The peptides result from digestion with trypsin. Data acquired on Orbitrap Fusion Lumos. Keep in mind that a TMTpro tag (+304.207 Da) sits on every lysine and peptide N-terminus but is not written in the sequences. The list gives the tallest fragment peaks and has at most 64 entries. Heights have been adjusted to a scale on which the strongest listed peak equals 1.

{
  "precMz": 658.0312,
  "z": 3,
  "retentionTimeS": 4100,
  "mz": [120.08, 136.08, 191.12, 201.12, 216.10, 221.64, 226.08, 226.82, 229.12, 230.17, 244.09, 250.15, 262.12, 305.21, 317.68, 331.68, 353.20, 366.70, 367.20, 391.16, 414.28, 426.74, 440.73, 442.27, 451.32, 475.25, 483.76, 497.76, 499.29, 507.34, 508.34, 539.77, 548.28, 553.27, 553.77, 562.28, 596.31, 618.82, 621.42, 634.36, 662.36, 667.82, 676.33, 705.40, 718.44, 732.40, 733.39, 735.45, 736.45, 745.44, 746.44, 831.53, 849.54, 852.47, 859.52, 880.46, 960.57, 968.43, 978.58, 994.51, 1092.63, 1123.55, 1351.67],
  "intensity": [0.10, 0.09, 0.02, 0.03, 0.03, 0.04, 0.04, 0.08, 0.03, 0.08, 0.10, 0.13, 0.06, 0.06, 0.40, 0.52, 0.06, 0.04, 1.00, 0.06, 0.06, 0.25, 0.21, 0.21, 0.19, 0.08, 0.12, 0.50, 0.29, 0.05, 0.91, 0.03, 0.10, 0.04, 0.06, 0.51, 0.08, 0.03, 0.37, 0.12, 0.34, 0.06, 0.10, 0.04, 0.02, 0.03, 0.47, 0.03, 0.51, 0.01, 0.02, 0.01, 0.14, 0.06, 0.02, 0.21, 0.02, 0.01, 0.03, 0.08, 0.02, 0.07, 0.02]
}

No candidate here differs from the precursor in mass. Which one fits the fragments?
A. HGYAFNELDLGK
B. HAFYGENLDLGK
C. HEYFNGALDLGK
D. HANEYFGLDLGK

HGYAFNELDLGK, option A.

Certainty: firm
Annotated peaks:
ion	m/z
b4^2	367.20
y2	508.34
b3^2	331.68
y4	736.45
b7^2	562.28
b6^2	497.76
b4	733.39
y3	621.42
b3	662.36
b2	499.29
b5	880.46
b1	442.27
b5^2	440.73
y1	451.32
y5	849.54
b2^2	250.15
a3	634.36
b9^2	676.33
internal-NE	244.09
imm F	120.08
imm Y	136.08
b6	994.51
b7	1123.55
internal-FN	262.12
intact tag	305.21
a5	852.47
b7-17^2	553.77
a1	414.28
internal-FNE	391.16
b9-17^2	667.82
a4	705.40
internal-NE-18	226.08
b7-18^2	553.27
b1^2	221.64
internal-LD-28	201.12
y6	978.58
b8^2	618.82
internal-LD	229.12
internal-NE-28	216.10
y4-18	718.44
b9	1351.67
y6-18	960.57
y7	1092.63
y5-18	831.53